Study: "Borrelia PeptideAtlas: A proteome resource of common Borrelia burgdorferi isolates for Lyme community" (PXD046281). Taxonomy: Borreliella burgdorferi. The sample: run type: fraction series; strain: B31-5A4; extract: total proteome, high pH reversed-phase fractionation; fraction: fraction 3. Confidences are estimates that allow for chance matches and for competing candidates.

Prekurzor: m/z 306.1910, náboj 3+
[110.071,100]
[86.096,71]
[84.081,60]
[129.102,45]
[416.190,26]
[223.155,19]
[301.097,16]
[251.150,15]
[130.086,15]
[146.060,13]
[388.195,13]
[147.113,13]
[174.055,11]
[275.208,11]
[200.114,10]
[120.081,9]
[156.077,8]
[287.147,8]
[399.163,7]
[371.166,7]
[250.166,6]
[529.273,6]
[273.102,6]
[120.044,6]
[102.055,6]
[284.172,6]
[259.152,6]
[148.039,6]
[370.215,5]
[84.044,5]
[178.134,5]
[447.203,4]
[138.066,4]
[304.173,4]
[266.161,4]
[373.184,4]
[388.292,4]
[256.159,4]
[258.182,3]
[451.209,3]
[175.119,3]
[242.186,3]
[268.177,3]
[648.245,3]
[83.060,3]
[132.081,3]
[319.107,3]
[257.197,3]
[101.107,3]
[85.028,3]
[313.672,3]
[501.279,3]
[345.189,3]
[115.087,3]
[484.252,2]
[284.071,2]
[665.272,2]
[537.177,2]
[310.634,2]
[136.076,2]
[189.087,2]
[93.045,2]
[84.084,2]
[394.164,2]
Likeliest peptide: W[Oxidation]VNILKK [98%]
Mods: oxidation on W1; Chemical formula: C44H73N11O10; Precursor mass error: -3.3 ppm; Share of listed intensity explained: 44%; Bonds covered: 4 of 6; Neutral mass: 915.551 Da; Order not shown by the fragments: W1-N3
Ions assigned: 84.081 = K-NH3 immonium | 86.096 = L/I immonium | 101.107 = K immonium | 129.102 = y1-H2O | 130.086 = y1-NH3 | 147.113 = y1 | 257.197 = y2-H2O | 258.182 = y2-NH3 | 275.208 = y2 | 388.195 = a3 | 388.292 = y3 | 399.163 = b3-NH3 | 416.190 = b3 | 501.279 = a4 | 529.273 = b4